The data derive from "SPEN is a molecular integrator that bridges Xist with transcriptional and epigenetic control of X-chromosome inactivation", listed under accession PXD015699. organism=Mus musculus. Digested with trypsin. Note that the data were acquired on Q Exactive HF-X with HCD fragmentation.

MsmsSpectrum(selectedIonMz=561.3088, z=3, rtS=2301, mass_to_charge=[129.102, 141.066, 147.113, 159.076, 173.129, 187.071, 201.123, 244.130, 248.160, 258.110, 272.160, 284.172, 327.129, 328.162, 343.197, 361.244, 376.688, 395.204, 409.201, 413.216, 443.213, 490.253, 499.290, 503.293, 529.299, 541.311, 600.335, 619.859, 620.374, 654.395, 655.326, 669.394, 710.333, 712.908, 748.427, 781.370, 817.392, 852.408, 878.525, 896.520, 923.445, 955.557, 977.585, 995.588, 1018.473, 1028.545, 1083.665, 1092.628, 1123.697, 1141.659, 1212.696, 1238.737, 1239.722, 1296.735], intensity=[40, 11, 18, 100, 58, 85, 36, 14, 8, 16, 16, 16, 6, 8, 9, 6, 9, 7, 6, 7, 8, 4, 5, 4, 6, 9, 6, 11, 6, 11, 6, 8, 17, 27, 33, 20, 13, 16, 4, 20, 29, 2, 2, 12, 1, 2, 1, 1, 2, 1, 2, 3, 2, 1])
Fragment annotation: 147.11: y1; 284.17: y2; 413.22: y3; 541.31: y4; 654.40: y5; 896.52: y7; 995.59: y8; 619.86: y10^2; 669.39: y11^2; 712.91: y12^2; 748.43: y13^2; 499.29: y13^3; 187.07: b2; 258.11: b3; 129.10: y1-H2O; 395.20: y3-H2O; 977.59: y8-H2O; 327.13: b4-H2O; 159.08: a2; 244.13: internal DK
Possible identities: {"DAASVDKVLELKEHK": "confident, 99%"}
Molecular formula: C73H124N20O25 | Calculated monoisotopic mass: 1680.9046 Da | Share of listed intensity explained: 58% | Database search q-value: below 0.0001 | Observed mass: 1680.905 Da | Stretches of unproven order: D1-A2, D6-K7, L9-E10
Probable co-eluting peptide: SLAAAGYDVEK, charge 2, m/z 562.29; its peaks: 201.12: b2; 272.16: b3; 343.20: b4; 490.25: y4; 710.33: y6; 781.37: y7; 852.41: y8; 923.45: y9